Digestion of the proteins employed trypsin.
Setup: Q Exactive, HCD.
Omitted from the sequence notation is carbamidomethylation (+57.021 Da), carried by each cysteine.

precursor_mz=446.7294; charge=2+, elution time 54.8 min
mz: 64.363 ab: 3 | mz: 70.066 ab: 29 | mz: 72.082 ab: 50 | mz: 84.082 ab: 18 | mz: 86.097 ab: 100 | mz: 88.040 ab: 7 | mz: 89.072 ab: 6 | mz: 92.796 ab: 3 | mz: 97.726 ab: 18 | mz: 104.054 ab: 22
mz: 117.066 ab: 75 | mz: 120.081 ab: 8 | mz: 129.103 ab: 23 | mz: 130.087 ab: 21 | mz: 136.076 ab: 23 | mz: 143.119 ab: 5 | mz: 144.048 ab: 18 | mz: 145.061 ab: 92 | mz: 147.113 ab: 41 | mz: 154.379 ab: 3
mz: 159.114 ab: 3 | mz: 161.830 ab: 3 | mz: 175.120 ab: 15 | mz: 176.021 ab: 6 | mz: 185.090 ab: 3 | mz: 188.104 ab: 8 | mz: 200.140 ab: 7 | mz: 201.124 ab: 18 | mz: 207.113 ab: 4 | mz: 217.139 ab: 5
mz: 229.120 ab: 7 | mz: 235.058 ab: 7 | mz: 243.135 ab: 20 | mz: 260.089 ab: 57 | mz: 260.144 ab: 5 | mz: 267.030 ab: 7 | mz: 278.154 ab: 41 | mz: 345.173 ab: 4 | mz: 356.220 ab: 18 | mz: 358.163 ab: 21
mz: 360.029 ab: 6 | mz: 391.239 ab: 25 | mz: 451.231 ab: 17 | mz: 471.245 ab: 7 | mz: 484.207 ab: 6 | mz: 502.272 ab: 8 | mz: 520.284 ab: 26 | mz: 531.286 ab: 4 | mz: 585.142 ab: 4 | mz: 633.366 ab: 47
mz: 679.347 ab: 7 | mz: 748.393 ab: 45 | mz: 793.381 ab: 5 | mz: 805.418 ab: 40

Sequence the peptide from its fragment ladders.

Precursor m/z 446.7294, charge 2+, neutral mass 891.444 Da.

y series | from C-terminus | start H2O + H+ (19.018):
y1 147.113: +128.095 = K
y2 278.154: +131.041 = M
y3 391.239: +113.085 = L/I
y4 520.284: +129.045 = E
y5 633.366: +113.082 = L/I
y6 748.393: +115.027 = D
y7 805.418: +57.025 = G
Subtract the last y ion from the whole peptide (MH+): 87.03 = S

Series: b; read from: N-terminus; start: a proton (1.007):
b2 145.061: +144.054 = a gap that fits G + S (order open)
b3 260.089: +115.028 = D

The matching peptide is SGDLELMK; 891.437 Da is its calculated mass. Caveat: nothing in these steps tells L from I.

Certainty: high
Explained peaks:
84.08 → imm. K-NH3
86.10 → imm. L/I
88.04 → imm. D
104.05 → imm. M
117.07 → a2
129.10 → y1-H2O
130.09 → y1-NH3
145.06 → b2
147.11 → y1
201.12 → internal DL-CO
229.12 → internal DL
243.14 → internal LE
260.09 → b3
260.14 → y2-H2O
278.15 → y2
356.22 → internal LEL
358.16 → internal DLE
391.24 → y3
471.25 → internal DLEL
484.21 → b5-H2O
502.27 → y4-H2O
520.28 → y4
633.37 → y5
748.39 → y6
805.42 → y7